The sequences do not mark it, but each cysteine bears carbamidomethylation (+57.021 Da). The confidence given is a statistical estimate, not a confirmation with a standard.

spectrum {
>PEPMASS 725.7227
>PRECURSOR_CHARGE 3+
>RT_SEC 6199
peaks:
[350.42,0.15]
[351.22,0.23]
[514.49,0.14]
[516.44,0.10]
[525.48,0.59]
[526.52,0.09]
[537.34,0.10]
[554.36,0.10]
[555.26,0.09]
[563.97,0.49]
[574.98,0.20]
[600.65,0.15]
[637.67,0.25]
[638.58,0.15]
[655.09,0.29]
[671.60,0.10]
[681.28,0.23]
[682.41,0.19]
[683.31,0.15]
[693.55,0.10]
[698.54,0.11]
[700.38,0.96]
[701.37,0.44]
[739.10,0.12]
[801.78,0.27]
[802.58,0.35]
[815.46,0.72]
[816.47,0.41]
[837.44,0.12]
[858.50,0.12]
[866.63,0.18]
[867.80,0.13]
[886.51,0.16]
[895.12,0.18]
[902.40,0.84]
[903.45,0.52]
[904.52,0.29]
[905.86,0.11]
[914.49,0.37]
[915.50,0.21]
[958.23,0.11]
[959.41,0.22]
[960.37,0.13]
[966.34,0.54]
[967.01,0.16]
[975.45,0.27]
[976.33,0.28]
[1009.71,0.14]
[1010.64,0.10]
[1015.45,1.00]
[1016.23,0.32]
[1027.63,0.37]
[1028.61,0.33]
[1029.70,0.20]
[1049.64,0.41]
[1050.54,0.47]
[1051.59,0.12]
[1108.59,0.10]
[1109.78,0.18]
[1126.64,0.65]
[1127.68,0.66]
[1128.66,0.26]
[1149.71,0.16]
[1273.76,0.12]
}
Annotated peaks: 700.38: y6, 815.46: y7 +D, 902.40: y8 +S, 1049.64: y9 +F, 525.48: y9²⁺, 574.98: y10²⁺ +V, 914.49: b9, 1027.63: b10 +I, 514.49: b10²⁺, 1126.64: b11 +V, 563.97: b11²⁺, 1273.76: b12 +F, 637.67: b12²⁺, 1015.45: b19²⁺, 1108.59: b11-H2O, 886.51: a9, 701.37: y6 13C, 816.47: y7 13C, 903.45: y8 13C, 915.50: b9 13C
Candidate: IIGATTLEDIVFSDPNTQIK (highly likely, 90%)
Modified residues: none
Monoisotopic mass: 2174.1471 Da
Mass error: -0.4 ppm
Matched intensity: 50%
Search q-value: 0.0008
Organism: Mesomycoplasma hyopneumoniae
Order not shown by the fragments: I1-D9, P15-I19

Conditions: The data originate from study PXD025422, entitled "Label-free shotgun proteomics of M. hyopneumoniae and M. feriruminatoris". Species listed for the study: Mesomycoplasma hyopneumoniae 232 and Mycoplasma feriruminatoris. Sample conditions: strain: 232; material: cells; medium: Hayflick medium without glucose with 0.5% sodium pyruvate; time: 48 h growth. Digest: trypsin. Spectra from LTQ Orbitrap Velos, fragmentation method CID. Low-resolution MS/MS; allow 0.5 m/z on fragment masses.